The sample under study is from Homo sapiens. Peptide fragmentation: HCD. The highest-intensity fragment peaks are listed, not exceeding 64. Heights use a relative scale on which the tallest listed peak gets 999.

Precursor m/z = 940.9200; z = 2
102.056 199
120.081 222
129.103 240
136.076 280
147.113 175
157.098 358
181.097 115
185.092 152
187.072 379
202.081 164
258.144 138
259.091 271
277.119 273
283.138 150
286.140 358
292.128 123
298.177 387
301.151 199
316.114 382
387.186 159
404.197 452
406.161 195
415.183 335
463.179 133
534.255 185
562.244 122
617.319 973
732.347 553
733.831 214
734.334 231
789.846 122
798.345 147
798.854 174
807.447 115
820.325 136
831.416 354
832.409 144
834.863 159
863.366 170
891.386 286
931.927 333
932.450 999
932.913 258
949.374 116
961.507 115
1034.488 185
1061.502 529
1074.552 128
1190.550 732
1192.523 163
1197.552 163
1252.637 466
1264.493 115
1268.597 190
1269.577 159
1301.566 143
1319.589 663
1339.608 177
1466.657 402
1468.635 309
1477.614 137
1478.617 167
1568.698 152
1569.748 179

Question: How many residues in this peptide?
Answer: 16 amino acid residues.

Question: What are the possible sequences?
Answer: VGEEFEEQ[Deamidated]TVDGRPC[Carbamidomethyl]K
ID confidence: 99%
Alternatives: none close

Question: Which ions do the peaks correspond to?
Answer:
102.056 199 imm. E
120.081 222 imm. F
129.103 240 a(2)
136.076 280 unassigned
147.113 175 y(1)
157.098 358 b(2)
181.097 115 unassigned
185.092 152 unassigned
187.072 379 GE internal
202.081 164 unassigned
258.144 138 a(3)
259.091 271 EE internal
277.119 273 EF internal
283.138 150 unassigned
286.140 358 b(3)
292.128 123 unassigned
298.177 387 unassigned
301.151 199 unassigned
316.114 382 GEE internal
387.186 159 a(4)
404.197 452 y(3)
406.161 195 EEF internal
415.183 335 b(4)
463.179 133 GEEF internal
534.255 185 a(5)
562.244 122 b(5)
617.319 973 y(5)
732.347 553 y(6)
733.831 214 y(12)^2+
734.334 231 y(12)^2+ 13C
789.846 122 y(13)-NH3^2+
798.345 147 y(13)^2+
798.854 174 unassigned
807.447 115 unassigned
820.325 136 b(7)
831.416 354 y(7)
832.409 144 unassigned
834.863 159 unassigned
863.366 170 unassigned
891.386 286 y(15)^2+
931.927 333 parent-H2O^2+
932.450 999 y(8)
932.913 258 unassigned
949.374 116 b(8)
961.507 115 unassigned
1034.488 185 unassigned
1061.502 529 y(9)
1074.552 128 unassigned
1190.550 732 y(10)
1192.523 163 unassigned
1197.552 163 unassigned
1252.637 466 unassigned
1264.493 115 unassigned
1268.597 190 unassigned
1269.577 159 unassigned
1301.566 143 y(11)-H2O
1319.589 663 y(11)
1339.608 177 unassigned
1466.657 402 y(12)
1468.635 309 unassigned
1477.614 137 unassigned
1478.617 167 unassigned
1568.698 152 unassigned
1569.748 179 unassigned

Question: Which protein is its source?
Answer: Cellular retinoic acid-binding protein 2 (CRABP2, P29373), residues 68 to 83.

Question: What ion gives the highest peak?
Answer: What appears at m/z 932.450 is y(8), namely the last 8 residues (TVDGRPCK), charge 1+.